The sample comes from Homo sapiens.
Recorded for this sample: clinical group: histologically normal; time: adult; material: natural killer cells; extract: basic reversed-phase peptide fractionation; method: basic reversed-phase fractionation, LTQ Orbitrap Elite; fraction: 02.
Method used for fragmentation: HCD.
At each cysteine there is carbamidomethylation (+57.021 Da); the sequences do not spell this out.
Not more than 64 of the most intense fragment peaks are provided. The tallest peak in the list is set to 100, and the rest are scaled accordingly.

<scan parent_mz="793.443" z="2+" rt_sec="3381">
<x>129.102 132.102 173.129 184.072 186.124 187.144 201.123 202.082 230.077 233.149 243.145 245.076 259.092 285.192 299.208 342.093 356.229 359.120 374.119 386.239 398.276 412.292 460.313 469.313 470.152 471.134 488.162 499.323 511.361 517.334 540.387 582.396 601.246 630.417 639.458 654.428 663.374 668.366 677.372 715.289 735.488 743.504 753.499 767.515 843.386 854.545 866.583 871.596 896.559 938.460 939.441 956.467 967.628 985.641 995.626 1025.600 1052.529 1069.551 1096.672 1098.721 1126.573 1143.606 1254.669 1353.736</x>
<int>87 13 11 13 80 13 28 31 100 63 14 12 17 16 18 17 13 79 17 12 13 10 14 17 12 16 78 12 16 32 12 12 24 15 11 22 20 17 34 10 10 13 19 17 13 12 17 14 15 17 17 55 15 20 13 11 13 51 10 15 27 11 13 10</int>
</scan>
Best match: NDEELNKLLGKVTI
Estimated confidence: 99%
Intensity explained: 77%
Interpreted peaks:
y1	132.102
internal VT-CO	173.129
internal GK	186.124
internal VT	201.123
a2	202.082
b2	230.077
y2	233.149
internal NK	243.145
internal DE	245.076
internal EE	259.092
internal GKV	285.192
internal LGK	299.208
b3-NH3	342.093
internal LNK	356.229
b3	359.120
internal DEE	374.119
internal GKVT	386.239
internal LGKV	398.276
internal KLLG	412.292
y4	460.313
internal LNKL	469.313
b4-H2O	470.152
b4-NH3	471.134
b4	488.162
y5-H2O	499.323
y5	517.334
b5	601.246
y6	630.417
b12-H2O 2+	668.366
b12 2+	677.372
b6	715.289
y7	743.504
b7	843.386
y8	871.596
b8-H2O	938.460
b8-NH3	939.441
b8	956.467
y9-H2O	967.628
y9	985.641
b9-NH3	1052.529
b9	1069.551
y10	1098.721
b10	1126.573
b11	1254.669
b12	1353.736